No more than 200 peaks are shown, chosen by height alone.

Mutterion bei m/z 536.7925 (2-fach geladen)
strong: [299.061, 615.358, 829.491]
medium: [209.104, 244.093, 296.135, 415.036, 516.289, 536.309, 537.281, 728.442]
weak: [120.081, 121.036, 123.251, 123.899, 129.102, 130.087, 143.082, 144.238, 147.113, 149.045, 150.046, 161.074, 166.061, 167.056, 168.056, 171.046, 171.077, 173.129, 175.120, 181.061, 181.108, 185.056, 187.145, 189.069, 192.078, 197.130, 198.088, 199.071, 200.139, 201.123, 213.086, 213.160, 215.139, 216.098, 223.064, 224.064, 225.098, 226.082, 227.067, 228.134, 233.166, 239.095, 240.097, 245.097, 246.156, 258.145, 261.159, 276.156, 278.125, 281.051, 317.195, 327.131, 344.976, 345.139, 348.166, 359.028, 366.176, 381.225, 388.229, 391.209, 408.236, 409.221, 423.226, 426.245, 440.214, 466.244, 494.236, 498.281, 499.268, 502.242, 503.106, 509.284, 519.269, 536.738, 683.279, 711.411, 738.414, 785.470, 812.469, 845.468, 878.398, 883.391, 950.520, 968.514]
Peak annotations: y1 175.120, y2 246.156, y3 317.195, y4 388.229, y5 516.289, y6 615.358, y7 728.442, y8 829.491, b2 244.093, b3 345.139, y5-NH3 499.268, y7-NH3 711.411, y8-NH3 812.469, b2-H2O 226.082, b2-NH3 227.067, b3-H2O 327.131, b4-H2O 440.214, a2 216.098, b2 13C 245.097
Proposed sequence: NETIVQAAAR
Estimated probability: 99%
Chemical formula: C44H77N15O16 | Calculated mass: 1071.5673 Da | Precursor mass error: +3.0 ppm | Cleavages seen: 8 of 9 | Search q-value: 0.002 | From protein: 8-oxo-dGDP phosphatase NUDT18 (LOC113498300, A0A7E5W0C6) | Position in protein: 99-108 | Order taken from the database: N1-E2

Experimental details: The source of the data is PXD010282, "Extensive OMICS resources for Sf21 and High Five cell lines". Species listed for the study: Spodoptera frugiperda and Trichoplusia ni. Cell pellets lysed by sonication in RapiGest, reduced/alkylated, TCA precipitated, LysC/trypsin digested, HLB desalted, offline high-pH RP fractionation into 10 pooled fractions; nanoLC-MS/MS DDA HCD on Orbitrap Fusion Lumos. Recorded for this sample: strain: High Five; material: cells; extract: tryptic peptides, high pH reversed-phase prefractionated; method: MaxQuant Andromeda peak list, HCD FTMS. The protein sample was treated with trypsin for digestion. These are deconvoluted peaks, so an ion of higher charge, the precursor included, can appear at its 1+ m/z.